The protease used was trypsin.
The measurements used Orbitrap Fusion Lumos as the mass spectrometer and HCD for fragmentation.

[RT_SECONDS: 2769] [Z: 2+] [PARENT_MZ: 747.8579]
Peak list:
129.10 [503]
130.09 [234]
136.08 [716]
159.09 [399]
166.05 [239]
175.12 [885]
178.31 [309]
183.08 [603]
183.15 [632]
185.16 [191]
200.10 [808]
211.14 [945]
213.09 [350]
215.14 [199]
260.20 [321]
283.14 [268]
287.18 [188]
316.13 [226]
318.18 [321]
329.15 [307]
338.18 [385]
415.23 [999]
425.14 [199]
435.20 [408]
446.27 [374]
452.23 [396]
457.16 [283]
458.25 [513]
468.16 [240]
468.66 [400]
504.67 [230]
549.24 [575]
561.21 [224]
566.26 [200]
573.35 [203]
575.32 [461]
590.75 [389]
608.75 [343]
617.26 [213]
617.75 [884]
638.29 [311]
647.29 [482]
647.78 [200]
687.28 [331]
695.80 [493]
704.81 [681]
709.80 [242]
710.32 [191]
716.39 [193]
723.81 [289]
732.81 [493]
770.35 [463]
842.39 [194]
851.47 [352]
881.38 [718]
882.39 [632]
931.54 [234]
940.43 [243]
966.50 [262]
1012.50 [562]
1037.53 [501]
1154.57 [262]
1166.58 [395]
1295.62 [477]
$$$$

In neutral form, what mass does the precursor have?
Computed: 1493.701 Da. Method: (m/z − 1.00728) × 2.

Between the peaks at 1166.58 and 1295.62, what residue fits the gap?
The peaks are 129.04 apart, matching glutamate (E) with residue mass 129.04.

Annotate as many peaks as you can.
200.10 -> b2, 136.08 -> imm Y, 183.08 -> b2-NH3, 129.10 -> y1-H2O, 1037.53 -> y8, 1295.62 -> y10, 575.32 -> y4, 159.09 -> imm W, 1166.58 -> y9, 446.27 -> y3, 851.47 -> y6, 260.20 -> y2, 329.15 -> b3, 966.50 -> y7, 130.09 -> y1-NH3

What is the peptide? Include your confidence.
1) AQEEADYIEWLK - high, 99%

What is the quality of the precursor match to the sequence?
From the calculated m/z, 747.8592, an error of -1.7 ppm follows.

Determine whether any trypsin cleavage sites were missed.
No missed sites.

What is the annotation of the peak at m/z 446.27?
m/z 446.27 represents y3, namely the last 3 residues (WLK), charge 1+.